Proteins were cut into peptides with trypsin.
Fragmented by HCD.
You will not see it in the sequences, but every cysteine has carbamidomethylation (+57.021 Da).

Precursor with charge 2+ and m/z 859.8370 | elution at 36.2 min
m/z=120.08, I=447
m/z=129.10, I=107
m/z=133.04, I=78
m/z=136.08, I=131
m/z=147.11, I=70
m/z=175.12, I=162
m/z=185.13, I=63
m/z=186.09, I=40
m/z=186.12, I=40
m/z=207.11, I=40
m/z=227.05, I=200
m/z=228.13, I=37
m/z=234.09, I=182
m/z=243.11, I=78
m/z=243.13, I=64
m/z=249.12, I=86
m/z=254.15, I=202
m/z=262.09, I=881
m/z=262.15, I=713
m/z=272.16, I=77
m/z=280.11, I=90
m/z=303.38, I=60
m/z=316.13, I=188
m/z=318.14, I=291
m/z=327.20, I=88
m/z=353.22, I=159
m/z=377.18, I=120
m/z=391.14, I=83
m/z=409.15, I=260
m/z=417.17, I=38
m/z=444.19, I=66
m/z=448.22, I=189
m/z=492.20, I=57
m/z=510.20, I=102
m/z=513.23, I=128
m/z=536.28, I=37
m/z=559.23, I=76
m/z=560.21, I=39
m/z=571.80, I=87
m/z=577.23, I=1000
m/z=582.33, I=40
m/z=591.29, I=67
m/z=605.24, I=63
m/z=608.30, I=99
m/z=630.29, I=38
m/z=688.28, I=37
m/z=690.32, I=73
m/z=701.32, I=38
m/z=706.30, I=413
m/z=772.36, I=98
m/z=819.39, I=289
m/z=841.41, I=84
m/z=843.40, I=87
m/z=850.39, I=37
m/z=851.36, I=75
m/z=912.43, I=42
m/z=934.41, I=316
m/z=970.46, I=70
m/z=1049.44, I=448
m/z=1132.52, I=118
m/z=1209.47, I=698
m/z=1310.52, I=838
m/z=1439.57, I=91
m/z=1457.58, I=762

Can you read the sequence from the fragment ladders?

Precursor m/z = 859.8370, charge = 2+, neutral mass = 1717.659 Da.

Reading the y ions from the C-terminus, with water plus a proton (19.018) as the start:
y1 175.12: +156.10 = R
y2 262.15: +87.03 = S
y3 377.18: +115.03 = D
y4 448.22: +71.04 = A
y6 706.30: +258.08 = tentatively E + E
y7 819.39: +113.09 = L/I
y8 934.41: +115.02 = D
y9 1049.44: +115.03 = D
y10 1209.47: +160.03 = C(+57.02)
y11 1310.52: +101.05 = T
y12 1457.58: +147.06 = F
From the last y ion up to MH+: 261.09 = perhaps C(+57.02) + T, or M(+15.99) + N (order unknown)

Reading the b ions from the N-terminus, with a proton (1.007) as the start:
b2 262.09: +261.08 = perhaps C(+57.02) + T, or M(+15.99) + N (order unknown)
b3 409.15: +147.06 = F
b4 510.20: +101.05 = T

Result: {261.08}FTCDDL{258.08}ADSR, incomplete where a mass is shown. I and L are not distinguished.

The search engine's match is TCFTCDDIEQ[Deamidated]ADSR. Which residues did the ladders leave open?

- TC[Carbamidomethyl]: calculated 261.078, observed 261.08
- EQ[Deamidated]: calculated 258.085, observed 258.08
The whole peptide comes to 1717.656 Da, against 1717.659 measured.

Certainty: firm, 98%
Explained peaks: 175.12 y1 | 262.15 y2 | 377.18 y3 | 448.22 y4 | 706.30 y6 | 819.39 y7 | 934.41 y8 | 1049.44 y9 | 1209.47 y10 | 605.24 y10++ | 1310.52 y11 | 1457.58 y12 | 262.09 b2 | 409.15 b3 | 510.20 b4 | 1439.57 y12-H2O | 391.14 b3-H2O | 492.20 b4-H2O | 234.09 a2 | 243.13 int IE | 249.12 int FT | 120.08 imm F | 133.04 imm C(cam)